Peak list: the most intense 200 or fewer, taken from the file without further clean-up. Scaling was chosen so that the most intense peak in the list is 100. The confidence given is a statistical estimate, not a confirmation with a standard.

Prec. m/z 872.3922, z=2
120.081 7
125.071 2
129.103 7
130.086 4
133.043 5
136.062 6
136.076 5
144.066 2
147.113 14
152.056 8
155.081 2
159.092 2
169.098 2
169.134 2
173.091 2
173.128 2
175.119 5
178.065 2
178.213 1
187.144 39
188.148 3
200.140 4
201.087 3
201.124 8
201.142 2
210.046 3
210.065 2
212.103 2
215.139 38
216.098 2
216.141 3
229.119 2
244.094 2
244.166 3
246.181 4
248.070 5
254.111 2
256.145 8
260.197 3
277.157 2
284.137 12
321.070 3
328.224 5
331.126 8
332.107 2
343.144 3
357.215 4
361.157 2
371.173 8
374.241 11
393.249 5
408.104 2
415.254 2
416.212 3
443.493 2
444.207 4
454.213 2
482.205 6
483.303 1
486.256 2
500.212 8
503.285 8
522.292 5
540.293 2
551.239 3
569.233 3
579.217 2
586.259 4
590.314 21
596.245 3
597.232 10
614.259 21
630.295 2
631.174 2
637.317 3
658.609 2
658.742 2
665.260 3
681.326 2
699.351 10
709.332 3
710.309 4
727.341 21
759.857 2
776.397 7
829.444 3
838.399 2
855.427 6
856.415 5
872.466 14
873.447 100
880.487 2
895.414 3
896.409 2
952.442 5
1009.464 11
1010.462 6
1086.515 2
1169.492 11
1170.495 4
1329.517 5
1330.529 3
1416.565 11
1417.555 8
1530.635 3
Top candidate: TLLSC[+57.0215]C[+57.0215]GGGNSDEFVK
Posterior probability: 99%
Modified residues: carbamidomethylation on C5 and carbamidomethylation on C6
Chemical formula: C71H114N20O27S2
Mass error: +5.4 ppm
Matched intensity: 33%
Protein's organism: Caenorhabditis elegans
Measured neutral mass: 1742.770 Da
Order not fixed by the main ion series: T1-L2, N10-S11
Explained peaks:
187.144: a2
215.139: b2
147.113: y1
1169.492: y11
1009.464: y10
1416.565: y13
129.103: y1-H2O
120.081: immonium F
1010.462: y10 iso1
133.043: immonium C(cam)
522.292: y4
952.442: y9
1329.517: y12
393.249: y3
328.224: b3
1170.495: y11 iso1
246.181: y2
130.086: y1-NH3
895.414: y8
188.148: a2 iso1
637.317: y5
1330.529: y12 iso1
665.260: y12(2+)
343.144: internal LSC[+57.0215]-H2O
216.141: b2 iso1
361.157: internal LSC[+57.0215]
408.104: internal SC[+57.0215]C[+57.0215]
838.399: y7
415.254: b4
332.107: internal SDE

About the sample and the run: Species in the dataset: Caenorhabditis elegans and Homo sapiens. The digestion used trypsin. Mass spectrometer Q Exactive HF, fragmentation HCD.